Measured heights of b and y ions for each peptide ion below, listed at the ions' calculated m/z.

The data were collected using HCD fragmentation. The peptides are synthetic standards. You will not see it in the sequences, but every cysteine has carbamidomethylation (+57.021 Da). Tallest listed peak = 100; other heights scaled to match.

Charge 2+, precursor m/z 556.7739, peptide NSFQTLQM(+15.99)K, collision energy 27
147.113	11	y1
202.082	63	b2
294.148	31	y2
349.151	46	b3
382.702	8	y6(2+)
422.207	26	y3
456.236	33	y7(2+)
477.209	8	b4
499.752	10	y8(2+)
535.291	33	y4
578.257	6	b5
636.339	100	y5
691.341	3	b6
764.397	82	y6
819.400	4	b7
911.466	68	y7
966.435	2	b8
998.498	8	y8

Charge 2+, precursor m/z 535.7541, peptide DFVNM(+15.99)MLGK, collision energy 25
147.113	4	y1
204.134	34	y2
263.103	89	b2
317.218	10	y3
355.172	1	y6(2+)
362.171	12	b3
404.706	25	y7(2+)
448.259	9	y4
476.214	2	b4
478.241	8	y8(2+)
595.294	12	y5
623.249	3	b5
709.337	100	y6
754.290	4	b6
808.406	92	y7
867.374	4	b7

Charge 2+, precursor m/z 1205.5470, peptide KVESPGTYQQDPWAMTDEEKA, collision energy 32
218.150	50	y2
228.171	9	b2
347.193	23	y3
357.213	23	b3
444.245	42	b4
476.235	22	y4
541.298	4	b5
591.262	29	y5
598.320	7	b6
692.310	45	y6
699.367	17	b7
758.857	5	b13(2+)
794.376	12	b14(2+)
823.350	45	y7
859.896	3	b15(2+)
862.430	24	b8
894.387	37	y8
967.933	2	b17(2+)
983.928	28	y17(2+)
990.489	15	b9
1027.444	8	y18(2+)
1080.467	7	y9
1118.548	14	b10
1141.500	2	y20(2+)
1177.519	100	y10
1233.575	69	b11
1292.546	12	y11
1330.627	2	b12
1420.605	4	y12
1516.707	3	b13
1587.744	3	b14